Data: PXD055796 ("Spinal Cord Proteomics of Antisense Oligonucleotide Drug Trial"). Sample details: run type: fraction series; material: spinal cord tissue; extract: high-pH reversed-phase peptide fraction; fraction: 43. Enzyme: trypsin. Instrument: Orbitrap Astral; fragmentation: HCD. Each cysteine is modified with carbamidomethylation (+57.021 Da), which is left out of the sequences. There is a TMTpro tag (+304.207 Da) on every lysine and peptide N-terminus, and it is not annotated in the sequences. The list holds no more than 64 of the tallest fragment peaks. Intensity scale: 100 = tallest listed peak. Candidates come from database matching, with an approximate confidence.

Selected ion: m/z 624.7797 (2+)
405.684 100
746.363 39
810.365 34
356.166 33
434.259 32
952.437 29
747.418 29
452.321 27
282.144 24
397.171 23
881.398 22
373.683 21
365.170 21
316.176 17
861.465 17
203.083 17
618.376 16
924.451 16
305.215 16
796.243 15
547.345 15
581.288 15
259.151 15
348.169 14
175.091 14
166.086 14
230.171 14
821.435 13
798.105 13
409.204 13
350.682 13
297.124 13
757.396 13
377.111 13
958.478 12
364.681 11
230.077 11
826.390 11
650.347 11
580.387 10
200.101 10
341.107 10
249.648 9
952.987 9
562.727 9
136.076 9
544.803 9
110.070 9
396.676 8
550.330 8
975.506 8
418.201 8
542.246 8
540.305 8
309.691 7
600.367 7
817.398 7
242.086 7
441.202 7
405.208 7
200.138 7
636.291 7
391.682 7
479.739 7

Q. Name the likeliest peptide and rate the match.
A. EM[Oxidation]NDAAMF
Probability correct: 0.99

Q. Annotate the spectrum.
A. 166.086 = y1, 297.124 = y2, 305.215 = cleaved tag, 434.259 = b1, 581.288 = b2, 746.363 = b4-CH4SO, 810.365 = b4, 817.398 = b5-CH4SO, 881.398 = b5, 952.437 = b6

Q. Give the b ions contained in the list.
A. b1, b2, b4, b5 and b6.

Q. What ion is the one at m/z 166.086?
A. m/z 166.086 represents y1, namely the last residue (F), charge 1+.

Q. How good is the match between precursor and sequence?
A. The deviation from the calculated m/z of 624.7816 is -3.1 ppm.